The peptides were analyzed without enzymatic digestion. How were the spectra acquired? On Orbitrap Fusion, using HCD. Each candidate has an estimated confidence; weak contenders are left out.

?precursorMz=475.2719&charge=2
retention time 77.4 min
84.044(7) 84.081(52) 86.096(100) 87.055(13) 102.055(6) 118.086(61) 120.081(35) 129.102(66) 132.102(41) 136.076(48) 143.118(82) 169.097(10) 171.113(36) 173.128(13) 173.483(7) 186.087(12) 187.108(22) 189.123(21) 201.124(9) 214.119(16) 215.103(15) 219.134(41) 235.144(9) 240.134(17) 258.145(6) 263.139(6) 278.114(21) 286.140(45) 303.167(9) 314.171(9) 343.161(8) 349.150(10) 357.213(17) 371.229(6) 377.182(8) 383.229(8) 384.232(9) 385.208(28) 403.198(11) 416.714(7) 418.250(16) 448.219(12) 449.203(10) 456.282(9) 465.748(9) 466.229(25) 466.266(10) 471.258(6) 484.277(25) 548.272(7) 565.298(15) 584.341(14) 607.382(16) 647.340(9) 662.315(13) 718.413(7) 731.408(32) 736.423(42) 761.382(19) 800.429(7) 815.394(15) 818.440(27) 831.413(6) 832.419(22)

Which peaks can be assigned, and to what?
84.044,immonium E-H2O
84.081,immonium K-NH3
86.096,immonium L/I
87.055,a2
102.055,immonium E
120.081,immonium F
132.102,y1
201.124,y2-H2O
214.119,b3
219.134,y2
286.140,internal-GVE
343.161,b4
357.213,internal-VEK
371.229,internal-EKL
418.250,y7^2
466.266,p-H2O^2
471.258,b5
584.341,b6
607.382,y5
718.413,y6-H2O
731.408,b7
736.423,y6
800.429,b8-H2O
818.440,b8

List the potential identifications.
- GGVEKLFSL (confidence 99%)